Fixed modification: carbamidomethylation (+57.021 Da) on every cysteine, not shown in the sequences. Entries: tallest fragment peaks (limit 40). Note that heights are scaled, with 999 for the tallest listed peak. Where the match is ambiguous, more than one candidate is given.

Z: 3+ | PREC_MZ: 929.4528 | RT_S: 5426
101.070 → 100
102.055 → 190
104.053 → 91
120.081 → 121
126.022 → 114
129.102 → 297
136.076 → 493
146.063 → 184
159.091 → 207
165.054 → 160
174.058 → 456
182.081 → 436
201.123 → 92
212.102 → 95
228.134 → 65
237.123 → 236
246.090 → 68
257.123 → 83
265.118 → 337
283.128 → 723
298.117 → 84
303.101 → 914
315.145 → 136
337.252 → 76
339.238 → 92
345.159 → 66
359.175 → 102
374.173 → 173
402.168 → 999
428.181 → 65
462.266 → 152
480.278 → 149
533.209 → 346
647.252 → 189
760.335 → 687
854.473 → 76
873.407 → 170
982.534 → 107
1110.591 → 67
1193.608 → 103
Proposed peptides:
- (+42.01)-MEVMNLIEQPIKVTEWQQTYTY - 90%
Formula: C126H192N28O39S2 | Calculated mass: 2785.3343 Da | Matched intensity: 78% | Bond coverage: 8 of 21 | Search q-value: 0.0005 | Protein match: Junction plakoglobin (Jup, Q02257) | Observed mass: 2785.337 Da
Explained peaks: imm(Q) = 101.070, imm(E) = 102.055, imm(M) = 104.053, imm(Y) = 136.076, a1 = 146.063, imm(W) = 159.091, b1 = 174.058, y1 = 182.081, internal VT = 201.123, internal NL = 228.134, internal MN = 246.090, internal QQ = 257.123, y2-H2O = 265.118, y2 = 283.128, b2 = 303.101, internal WQ = 315.145, internal PIK = 339.238, internal VMN = 345.159, internal MNL = 359.175, a3 = 374.173, b3 = 402.168, y3-H2O = 428.181, b4 = 533.209, b5 = 647.252, b6 = 760.335

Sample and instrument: Organism: Mus musculus. There was no protease digestion in this experiment. The instrument was Q Exactive.